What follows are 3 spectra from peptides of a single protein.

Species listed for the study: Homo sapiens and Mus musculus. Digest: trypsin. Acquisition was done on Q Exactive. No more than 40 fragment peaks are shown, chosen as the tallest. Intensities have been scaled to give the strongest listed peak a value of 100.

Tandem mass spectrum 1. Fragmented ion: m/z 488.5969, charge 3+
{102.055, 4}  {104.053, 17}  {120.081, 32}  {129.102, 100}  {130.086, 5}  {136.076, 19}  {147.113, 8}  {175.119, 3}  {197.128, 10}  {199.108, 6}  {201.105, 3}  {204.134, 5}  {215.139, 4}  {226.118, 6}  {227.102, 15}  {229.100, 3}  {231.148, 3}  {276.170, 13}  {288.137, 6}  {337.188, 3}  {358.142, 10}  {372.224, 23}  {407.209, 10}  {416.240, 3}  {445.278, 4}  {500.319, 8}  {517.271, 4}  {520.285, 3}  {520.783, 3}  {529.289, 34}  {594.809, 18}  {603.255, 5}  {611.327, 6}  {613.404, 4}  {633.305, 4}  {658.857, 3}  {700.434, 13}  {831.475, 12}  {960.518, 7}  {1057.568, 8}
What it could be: {"FKMPEMSIKPQK": 0.99}
Identified fragments: 129.102 -> y1-H2O, 529.289 -> y9++, 120.081 -> imm F, 372.224 -> y3, 594.809 -> y10++, 104.053 -> imm M, 227.102 -> internal PE, 276.170 -> b2, 700.434 -> y6, 831.475 -> y7, 407.209 -> b3, 358.142 -> internal MPE, 1057.568 -> y9, 500.319 -> y4, 147.113 -> y1, 960.518 -> y8, 199.108 -> internal PE-CO, 226.118 -> internal PQ, 130.086 -> y1-NH3, 102.055 -> imm E, 613.404 -> y5, 633.305 -> b5, 229.100 -> internal MP, 201.105 -> internal MP-CO, 416.240 -> y7++, 520.783 -> y9-H2O++ 13C, 520.285 -> y9-H2O++, 658.857 -> y11++

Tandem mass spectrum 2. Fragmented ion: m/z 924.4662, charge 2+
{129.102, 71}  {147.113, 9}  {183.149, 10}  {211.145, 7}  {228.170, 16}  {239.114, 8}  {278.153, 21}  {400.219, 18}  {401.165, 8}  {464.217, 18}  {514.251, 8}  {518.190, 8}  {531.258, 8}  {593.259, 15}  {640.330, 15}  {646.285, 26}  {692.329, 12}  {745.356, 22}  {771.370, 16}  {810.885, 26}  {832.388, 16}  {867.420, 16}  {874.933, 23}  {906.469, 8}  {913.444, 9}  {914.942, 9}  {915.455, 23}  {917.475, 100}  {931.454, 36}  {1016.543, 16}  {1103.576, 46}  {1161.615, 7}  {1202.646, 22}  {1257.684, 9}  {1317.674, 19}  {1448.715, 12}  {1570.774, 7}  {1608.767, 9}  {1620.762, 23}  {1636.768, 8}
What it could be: {"VKGDMDVSVPKVEGEMK": 0.99}
Identified fragments: 917.475 -> y8, 129.102 -> y1-H2O, 1103.576 -> y10, 931.454 -> b9, 646.285 -> b6, 810.885 -> y15++, 874.933 -> y16++, 1620.762 -> y15, 915.455 -> prec-H2O++, 745.356 -> b7, 1202.646 -> y11, 278.153 -> y2, 1317.674 -> y12, 464.217 -> y4, 400.219 -> b4, 832.388 -> b8, 1016.543 -> y9, 228.170 -> b2, 593.259 -> y5, 640.330 -> internal PKVEGE, 1448.715 -> y13, 692.329 -> y6, 913.444 -> b9-H2O, 147.113 -> y1, 531.258 -> b5, 211.145 -> b2-NH3, 1570.774 -> b15

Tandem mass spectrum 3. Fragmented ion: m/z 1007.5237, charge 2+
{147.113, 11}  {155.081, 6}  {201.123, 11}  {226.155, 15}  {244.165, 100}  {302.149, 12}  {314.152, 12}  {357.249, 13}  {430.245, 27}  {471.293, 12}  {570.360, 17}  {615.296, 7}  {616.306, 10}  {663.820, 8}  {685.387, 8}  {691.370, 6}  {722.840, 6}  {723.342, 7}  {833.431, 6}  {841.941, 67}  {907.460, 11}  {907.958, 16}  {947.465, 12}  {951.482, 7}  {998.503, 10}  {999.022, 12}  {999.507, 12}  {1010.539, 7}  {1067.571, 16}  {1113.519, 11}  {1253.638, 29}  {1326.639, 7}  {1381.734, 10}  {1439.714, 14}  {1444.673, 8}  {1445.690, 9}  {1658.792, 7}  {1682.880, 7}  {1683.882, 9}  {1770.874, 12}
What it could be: {"ISMPGFKGEGPEVDVNLPK": 0.99}
Identified fragments: 244.165 -> y2, 841.941 -> y16++, 1253.638 -> y12, 430.245 -> internal PGFK, 570.360 -> y5, 907.958 -> y17++ 13C, 1067.571 -> y10, 226.155 -> y2-H2O, 357.249 -> y3, 302.149 -> internal PGF, 471.293 -> y4, 1770.874 -> b17, 314.152 -> b3-H2O, 947.465 -> b9, 147.113 -> y1, 201.123 -> b2, 907.460 -> y17++, 1381.734 -> y13, 616.306 -> internal PGFKGE, 1683.882 -> y16 13C, 1444.673 -> b14, 685.387 -> y6, 723.342 -> b14++ 13C, 1682.880 -> y16, 615.296 -> b6-H2O, 722.840 -> b14++, 833.431 -> y16-NH3++, 691.370 -> y13++, 155.081 -> internal PG

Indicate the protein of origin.
Neuroblast differentiation-associated protein AHNAK (AHNAK, Q09666, Homo sapiens).